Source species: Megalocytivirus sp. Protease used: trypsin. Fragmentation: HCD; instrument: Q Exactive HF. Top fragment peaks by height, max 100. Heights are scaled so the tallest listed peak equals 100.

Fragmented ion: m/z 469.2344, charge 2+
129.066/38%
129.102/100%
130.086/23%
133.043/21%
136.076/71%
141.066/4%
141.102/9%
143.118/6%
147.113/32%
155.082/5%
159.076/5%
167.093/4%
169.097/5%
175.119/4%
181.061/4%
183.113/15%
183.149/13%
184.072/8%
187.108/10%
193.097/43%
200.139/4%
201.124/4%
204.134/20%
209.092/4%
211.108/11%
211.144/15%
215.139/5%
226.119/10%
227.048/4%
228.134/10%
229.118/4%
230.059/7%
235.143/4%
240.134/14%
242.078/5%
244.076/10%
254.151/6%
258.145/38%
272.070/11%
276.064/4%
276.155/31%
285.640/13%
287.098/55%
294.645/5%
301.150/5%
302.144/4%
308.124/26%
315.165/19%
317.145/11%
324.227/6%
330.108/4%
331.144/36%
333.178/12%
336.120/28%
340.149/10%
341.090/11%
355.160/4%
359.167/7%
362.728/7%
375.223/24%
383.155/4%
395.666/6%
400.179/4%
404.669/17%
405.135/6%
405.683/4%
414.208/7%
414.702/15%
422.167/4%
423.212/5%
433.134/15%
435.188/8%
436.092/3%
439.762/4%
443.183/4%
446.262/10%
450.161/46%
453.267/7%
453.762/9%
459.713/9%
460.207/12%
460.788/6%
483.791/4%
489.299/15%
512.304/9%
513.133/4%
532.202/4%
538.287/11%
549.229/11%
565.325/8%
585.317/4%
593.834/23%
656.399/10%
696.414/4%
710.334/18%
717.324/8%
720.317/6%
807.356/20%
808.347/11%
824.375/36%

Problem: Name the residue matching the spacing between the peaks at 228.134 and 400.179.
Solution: Between the peaks lies a gap of 172.045, matching aspartate (D) with carbamidomethylation, for which the residue mass is 172.048.

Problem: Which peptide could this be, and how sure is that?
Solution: IND(+57.02)YVEK, 90%

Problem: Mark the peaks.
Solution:
129.102 → y1-H2O
130.086 → y1-NH3
136.076 → Imm-Y
147.113 → y1
200.139 → a2
211.108 → b2-NH3
228.134 → b2
258.145 → y2-H2O
276.155 → y2
375.223 → y3
383.155 → b3-NH3
400.179 → b3
435.188 → internal D(+57.02)YV
450.161 → internal ND(+57.02)Y
538.287 → y4
549.229 → internal ND(+57.02)YV
710.334 → y5
807.356 → y6-NH3
824.375 → y6